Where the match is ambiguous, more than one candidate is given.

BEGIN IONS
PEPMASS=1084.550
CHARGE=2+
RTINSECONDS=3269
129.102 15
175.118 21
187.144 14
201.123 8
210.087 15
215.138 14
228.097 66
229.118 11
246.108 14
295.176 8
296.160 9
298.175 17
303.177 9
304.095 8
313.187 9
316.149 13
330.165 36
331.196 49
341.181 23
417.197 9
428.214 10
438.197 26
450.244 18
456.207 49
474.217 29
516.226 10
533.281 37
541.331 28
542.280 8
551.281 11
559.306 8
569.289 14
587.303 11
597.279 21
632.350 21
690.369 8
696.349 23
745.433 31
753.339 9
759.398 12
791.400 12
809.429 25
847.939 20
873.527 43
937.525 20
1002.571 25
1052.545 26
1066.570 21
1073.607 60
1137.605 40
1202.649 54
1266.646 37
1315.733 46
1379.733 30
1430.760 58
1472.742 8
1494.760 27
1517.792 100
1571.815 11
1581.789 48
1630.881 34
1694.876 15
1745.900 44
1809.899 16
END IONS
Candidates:
- GSTLDLSDLEAEKLVM[Oxidation]FQR, 99%
PTMs: oxidation on M16
Chemical formula: C93H154N24O33S
Monoisotopic mass: 2167.0831 Da
Intensity explained: 85%
Cleavages seen: 16 of 18
From protein: Stearoyl-CoA desaturase (SCD, O00767)
Protein positions: 197-215
Precursor neutral mass: 2167.085 Da
Labelled peaks:
mz,ion
175.118,y1+
187.144,int(TL-CO)
201.123,int(LS)
215.138,int(TL)
228.097,b3-H2O+
229.118,int(LD)
246.108,b3+
303.177,y2+
316.149,int(DLS)
330.165,int(TLD)
341.181,b4-H2O+
417.197,int(STLD)
450.244,y3+
456.207,b5-H2O+
474.217,b5+
533.281,y4-CH4SO+
559.306,a6+
569.289,b6-H2O+
587.303,b6+
597.279,y4+
632.350,y5-CH4SO+
690.369,y11++
696.349,y5+
745.433,y6-CH4SO+
759.398,y13-CH4SO++
791.400,y13++
809.429,y6+
847.939,y14++
873.527,y7-CH4SO+
937.525,y7+
1002.571,y8-CH4SO+
1052.545,precursor-CH4SO++
1066.570,y8+
1073.607,y9-CH4SO+
1137.605,y9+
1202.649,y10-CH4SO+
1266.646,y10+
1315.733,y11-CH4SO+
1379.733,y11+
1430.760,y12-CH4SO+
1472.742,b14+
1494.760,y12+
1517.792,y13-CH4SO+
1571.815,b15+
1581.789,y13+
1630.881,y14-CH4SO+
1694.876,y14+
1745.900,y15-CH4SO+
1809.899,y15+

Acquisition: Sample species: Homo sapiens. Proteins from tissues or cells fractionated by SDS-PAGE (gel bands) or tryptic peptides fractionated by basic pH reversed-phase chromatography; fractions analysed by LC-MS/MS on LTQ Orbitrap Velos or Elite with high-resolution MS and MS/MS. Experimental condition: clinical group: histologically normal; time: fetal; material: testis; extract: basic reversed-phase peptide fractionation; method: basic reversed-phase fractionation, LTQ Orbitrap Elite; fraction: 29. The peptides come from proteins digested with trypsin. These are HCD spectra.